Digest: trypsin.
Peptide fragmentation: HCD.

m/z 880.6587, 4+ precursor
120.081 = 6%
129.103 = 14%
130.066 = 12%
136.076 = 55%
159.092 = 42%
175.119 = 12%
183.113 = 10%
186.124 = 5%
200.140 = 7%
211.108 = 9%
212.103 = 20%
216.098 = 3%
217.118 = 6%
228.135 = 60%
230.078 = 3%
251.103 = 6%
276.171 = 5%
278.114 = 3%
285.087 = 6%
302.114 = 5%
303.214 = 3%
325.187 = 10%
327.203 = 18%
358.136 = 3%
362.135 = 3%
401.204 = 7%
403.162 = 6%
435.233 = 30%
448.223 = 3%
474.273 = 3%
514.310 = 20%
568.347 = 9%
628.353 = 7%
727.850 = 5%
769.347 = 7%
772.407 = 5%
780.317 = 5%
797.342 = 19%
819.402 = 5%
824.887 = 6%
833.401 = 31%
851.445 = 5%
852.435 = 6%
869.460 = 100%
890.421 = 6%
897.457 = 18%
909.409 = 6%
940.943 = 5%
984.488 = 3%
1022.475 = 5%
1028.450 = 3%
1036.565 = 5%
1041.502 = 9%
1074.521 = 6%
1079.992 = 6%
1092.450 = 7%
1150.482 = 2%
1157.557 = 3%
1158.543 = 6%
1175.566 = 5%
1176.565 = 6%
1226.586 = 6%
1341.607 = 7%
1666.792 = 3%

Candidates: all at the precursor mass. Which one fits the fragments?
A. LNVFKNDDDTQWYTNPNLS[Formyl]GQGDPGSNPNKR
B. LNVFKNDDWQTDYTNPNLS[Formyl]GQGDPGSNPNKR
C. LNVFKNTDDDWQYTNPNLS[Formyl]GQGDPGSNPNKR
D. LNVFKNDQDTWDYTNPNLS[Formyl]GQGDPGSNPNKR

Candidate D.

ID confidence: very likely
Interpreted peaks: 120.081 (imm F); 136.076 (imm Y); 159.092 (imm W); 175.119 (y1+); 200.140 (a2+); 211.108 (b2-NH3+); 212.103 (int. NP); 216.098 (int. TN); 228.135 (b2+); 230.078 (int. ND); 276.171 (int. FK); 302.114 (int. WD); 303.214 (y2+); 325.187 (int. PNL); 327.203 (b3+); 358.136 (int. NDQ); 403.162 (int. DTW); 435.233 (y8++); 474.273 (b4+); 514.310 (y4+); 628.353 (y5+); 727.850 (y14++); 772.407 (y7+); 824.887 (y16-NH3++); 833.401 (y16++); 851.445 (y8-H2O+); 852.435 (y8-NH3+); 869.460 (y8+); 890.421 (y17++); 940.943 (y18++); 984.488 (y9+); 1022.475 (y19++); 1041.502 (y10+); 1074.521 (b9+); 1079.992 (y20++); 1157.557 (b10-H2O+); 1158.543 (b10-NH3+); 1175.566 (b10+); 1176.565 (b10+ M+1); 1226.586 (y12+); 1341.607 (y13+)